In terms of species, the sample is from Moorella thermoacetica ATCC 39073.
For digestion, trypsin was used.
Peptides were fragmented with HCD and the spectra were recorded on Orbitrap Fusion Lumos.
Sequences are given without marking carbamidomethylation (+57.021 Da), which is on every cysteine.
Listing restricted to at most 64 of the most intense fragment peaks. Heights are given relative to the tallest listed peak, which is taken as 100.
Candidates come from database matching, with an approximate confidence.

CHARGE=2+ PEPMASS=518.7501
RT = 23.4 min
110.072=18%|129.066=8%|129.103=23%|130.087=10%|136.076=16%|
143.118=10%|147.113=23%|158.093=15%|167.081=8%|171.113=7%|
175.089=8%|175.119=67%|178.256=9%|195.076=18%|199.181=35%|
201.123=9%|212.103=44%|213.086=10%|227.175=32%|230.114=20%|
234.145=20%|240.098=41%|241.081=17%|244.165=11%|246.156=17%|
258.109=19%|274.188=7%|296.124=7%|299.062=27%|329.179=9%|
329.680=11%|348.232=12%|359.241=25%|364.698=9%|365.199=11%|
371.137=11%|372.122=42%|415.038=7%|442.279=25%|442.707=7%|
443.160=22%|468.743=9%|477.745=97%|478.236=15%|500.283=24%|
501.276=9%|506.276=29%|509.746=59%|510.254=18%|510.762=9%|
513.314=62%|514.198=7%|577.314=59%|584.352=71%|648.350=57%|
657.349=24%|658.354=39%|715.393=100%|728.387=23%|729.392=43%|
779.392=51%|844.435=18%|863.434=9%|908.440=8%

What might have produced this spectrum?
QEMAAM(ox)LAR
Est. probability: 99%

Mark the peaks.
ion	m/z
y1	175.119
y2	246.156
y3	359.241
y4	506.276
y5	577.314
y6	648.350
y7	779.392
y8	908.440
b2	258.109
y1-17	158.093
y4-64	442.279
y5-64	513.314
y6-64	584.352
y7-64	715.393
y8-64	844.435
b2-18	240.098
b2-17	241.081
b3-18	371.137
b3-17	372.122
b4-17	443.160
b5-17	514.198
a2	230.114
precursor-18^2	509.746

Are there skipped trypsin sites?
Missed sites: 0.

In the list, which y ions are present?
y1, y2, y3, y4, y5, y6, y7 and y8.